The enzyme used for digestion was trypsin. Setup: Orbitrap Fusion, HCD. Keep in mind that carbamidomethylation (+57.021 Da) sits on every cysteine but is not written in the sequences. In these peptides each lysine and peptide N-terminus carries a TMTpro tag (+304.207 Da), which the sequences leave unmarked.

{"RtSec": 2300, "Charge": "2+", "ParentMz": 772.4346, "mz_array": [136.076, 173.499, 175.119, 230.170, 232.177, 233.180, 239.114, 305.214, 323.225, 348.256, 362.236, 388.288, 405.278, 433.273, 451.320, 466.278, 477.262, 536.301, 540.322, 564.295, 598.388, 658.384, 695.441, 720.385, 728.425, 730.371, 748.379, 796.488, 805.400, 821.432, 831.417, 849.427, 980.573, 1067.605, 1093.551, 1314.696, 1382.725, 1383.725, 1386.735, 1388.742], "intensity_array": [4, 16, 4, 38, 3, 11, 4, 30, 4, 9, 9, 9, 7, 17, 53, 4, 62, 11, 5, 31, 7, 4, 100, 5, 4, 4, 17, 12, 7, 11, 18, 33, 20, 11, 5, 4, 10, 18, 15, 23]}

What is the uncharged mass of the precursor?
(m/z − 1.00728) × 2 = 1542.855 Da.

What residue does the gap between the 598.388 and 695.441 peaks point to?
Between the peaks lies a gap of 97.053, matching proline (P), for which the residue mass is 97.053.

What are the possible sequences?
{"GDSPSTPFK": "99%"}

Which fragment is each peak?
451.320: y1, 598.388: y2, 695.441: y3, 796.488: y4, 980.573: y6, 1067.605: y7, 362.236: b1, 477.262: b2, 564.295: b3, 748.379: b5, 849.427: b6, 1093.551: b8, 730.371: b5-H2O, 831.417: b6-H2O, 536.301: a3, 720.385: a5, 821.432: a6, 305.214: intact tag

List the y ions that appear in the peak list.
y1, y2, y3, y4, y6 and y7.

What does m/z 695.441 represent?
At m/z 695.441 the ion is y3, which denotes the last 3 residues (PFK), charge 1+.